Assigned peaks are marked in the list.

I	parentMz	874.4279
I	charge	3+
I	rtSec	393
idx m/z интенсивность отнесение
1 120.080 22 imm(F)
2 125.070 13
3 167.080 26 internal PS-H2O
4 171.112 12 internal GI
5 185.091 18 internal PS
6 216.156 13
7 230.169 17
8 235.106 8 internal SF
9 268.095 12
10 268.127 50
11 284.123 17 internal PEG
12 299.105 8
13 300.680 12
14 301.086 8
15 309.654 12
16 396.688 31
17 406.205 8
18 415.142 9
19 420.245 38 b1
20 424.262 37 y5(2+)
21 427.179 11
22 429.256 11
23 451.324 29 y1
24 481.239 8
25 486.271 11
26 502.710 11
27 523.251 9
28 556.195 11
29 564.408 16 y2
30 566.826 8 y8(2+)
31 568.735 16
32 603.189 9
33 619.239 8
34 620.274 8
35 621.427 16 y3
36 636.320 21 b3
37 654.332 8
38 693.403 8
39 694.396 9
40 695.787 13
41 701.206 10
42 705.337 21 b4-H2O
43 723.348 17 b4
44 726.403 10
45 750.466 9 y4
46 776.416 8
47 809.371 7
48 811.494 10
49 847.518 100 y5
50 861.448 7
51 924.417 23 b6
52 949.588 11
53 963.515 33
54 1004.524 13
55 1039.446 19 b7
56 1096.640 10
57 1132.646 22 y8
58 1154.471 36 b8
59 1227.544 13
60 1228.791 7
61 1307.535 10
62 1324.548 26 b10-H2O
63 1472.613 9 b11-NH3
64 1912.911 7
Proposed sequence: (tmtpro)-DSESSNDDTSFPSTPEGIK(tmtpro)
Posterior probability: 99%
Modified residues: a TMTpro tag on the N-terminus and a TMTpro tag on K19
Molecular formula: C98[13C]14H175N23[15N]4O44
Matched intensity: 52%
Organism: Homo sapiens
Residues the ladder does not order: S2-E3, S5-N6, T9-F11, P12-T14

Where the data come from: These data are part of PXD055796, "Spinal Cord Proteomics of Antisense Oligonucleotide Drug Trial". organism=Homo sapiens. Recorded for this sample: run type: fraction series; material: spinal cord tissue; extract: high-pH reversed-phase peptide fraction; fraction: 43. Protein digestion was performed with trypsin. Instrument: Orbitrap Astral (fragmentation by HCD).